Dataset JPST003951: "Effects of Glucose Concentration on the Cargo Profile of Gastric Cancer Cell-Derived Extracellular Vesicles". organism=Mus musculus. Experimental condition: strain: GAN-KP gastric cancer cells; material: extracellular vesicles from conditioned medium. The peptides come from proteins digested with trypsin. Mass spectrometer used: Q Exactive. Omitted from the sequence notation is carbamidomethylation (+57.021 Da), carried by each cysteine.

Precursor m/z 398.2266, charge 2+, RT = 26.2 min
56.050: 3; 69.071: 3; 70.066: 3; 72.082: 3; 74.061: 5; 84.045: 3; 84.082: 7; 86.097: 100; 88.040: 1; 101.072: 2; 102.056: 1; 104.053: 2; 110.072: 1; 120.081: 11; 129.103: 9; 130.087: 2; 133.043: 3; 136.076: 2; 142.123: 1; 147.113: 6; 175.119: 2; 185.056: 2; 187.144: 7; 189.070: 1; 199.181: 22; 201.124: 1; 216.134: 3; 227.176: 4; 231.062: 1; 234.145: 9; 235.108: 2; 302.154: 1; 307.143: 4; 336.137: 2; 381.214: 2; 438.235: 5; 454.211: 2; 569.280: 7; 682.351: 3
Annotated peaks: 86.10 -> Imm-L/I | 199.18 -> a2 | 120.08 -> Imm-F | 129.10 -> y1-H2O | 234.15 -> y2 | 569.28 -> y5 | 84.08 -> Imm-K-NH3 | 147.11 -> y1 | 438.24 -> y4 | 227.18 -> b2 | 216.13 -> y2-H2O | 104.05 -> Imm-M | 130.09 -> y1-NH3 | 381.21 -> y3 | 336.14 -> internal-MGF | 235.11 -> internal-FS | 189.07 -> internal-MG | 302.15 -> internal-IMG
Match: IIMGFSK (confidence 99%)
Molecular formula: C37H62N8O9S
Mass error: +3.3 ppm
Matched intensity: 79%
Bonds covered: 5 of 6
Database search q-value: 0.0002
Source protein: Very-long-chain 3-oxoacyl-CoA reductase (Hsd17b12, O70503)
Precursor neutral mass: 794.439 Da